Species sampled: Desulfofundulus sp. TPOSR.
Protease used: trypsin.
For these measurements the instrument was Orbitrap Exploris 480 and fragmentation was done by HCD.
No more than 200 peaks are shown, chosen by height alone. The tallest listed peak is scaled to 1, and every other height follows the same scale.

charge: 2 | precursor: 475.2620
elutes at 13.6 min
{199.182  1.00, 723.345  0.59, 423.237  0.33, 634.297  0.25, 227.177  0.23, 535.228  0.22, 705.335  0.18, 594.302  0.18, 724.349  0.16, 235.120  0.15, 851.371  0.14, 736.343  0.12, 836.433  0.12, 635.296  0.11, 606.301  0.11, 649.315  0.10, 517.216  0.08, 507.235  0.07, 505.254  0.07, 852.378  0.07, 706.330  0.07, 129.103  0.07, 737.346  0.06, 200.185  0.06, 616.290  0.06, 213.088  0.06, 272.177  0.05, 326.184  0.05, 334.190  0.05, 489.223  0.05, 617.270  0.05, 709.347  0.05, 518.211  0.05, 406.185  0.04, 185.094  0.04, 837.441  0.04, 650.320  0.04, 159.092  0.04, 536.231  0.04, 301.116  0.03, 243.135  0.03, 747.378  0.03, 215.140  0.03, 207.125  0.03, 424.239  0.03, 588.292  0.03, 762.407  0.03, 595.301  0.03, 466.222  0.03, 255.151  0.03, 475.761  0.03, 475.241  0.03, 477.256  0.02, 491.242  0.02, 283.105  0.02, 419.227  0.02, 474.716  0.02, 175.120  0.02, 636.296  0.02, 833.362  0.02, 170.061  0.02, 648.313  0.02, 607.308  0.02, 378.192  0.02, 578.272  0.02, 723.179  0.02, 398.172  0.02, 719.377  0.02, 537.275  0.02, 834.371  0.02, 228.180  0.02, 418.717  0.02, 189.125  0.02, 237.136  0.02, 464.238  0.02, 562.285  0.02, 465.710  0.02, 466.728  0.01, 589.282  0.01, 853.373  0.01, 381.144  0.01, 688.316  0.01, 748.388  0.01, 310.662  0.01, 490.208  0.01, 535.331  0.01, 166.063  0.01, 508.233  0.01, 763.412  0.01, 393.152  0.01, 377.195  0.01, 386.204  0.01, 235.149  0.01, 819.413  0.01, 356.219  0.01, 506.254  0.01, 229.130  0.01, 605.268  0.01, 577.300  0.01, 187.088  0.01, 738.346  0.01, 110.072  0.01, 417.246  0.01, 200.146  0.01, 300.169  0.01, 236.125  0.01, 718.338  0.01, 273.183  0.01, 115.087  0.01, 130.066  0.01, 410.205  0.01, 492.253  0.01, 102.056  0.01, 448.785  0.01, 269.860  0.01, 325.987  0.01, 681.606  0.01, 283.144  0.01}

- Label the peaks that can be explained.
  189.125 -> y2+; 326.184 -> y3+; 423.237 -> y4+; 537.275 -> y5+; 594.302 -> y6+; 723.345 -> y7+; 836.433 -> y8+; 418.717 -> y8++; 227.177 -> b2+; 356.219 -> b3+; 705.335 -> y7-H2O+; 410.205 -> y8-NH3++; 199.182 -> a2+; 207.125 -> internal PH-CO; 215.140 -> internal IE-CO; 235.120 -> internal PH; 237.136 -> internal HV; 243.135 -> internal IE; 283.105 -> internal EGN-H2O; 301.116 -> internal EGN; 334.190 -> internal PHV; 398.172 -> internal EGNP; 406.185 -> internal GNPH; 102.056 -> imm(E); 110.072 -> imm(H); 200.185 -> a2+ 13C; 228.180 -> b2+ 13C; 236.125 -> internal PH 13C; 424.239 -> y4+ 13C; 595.301 -> y6+ 13C; 724.349 -> y7+ 13C; 837.441 -> y8+ 13C

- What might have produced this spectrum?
  LIEGNPHVA, 99%

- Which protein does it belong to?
  Thiosulfate reductase / polysulfide reductase chain A (SAMN02745219_00144, A0A1M6AHT1, Desulfofundulus thermosubterraneus), residues 28 to 36.

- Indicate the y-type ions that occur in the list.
  y2, y3, y4, y5, y6, y7 and y8.

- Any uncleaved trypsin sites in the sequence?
  No, none.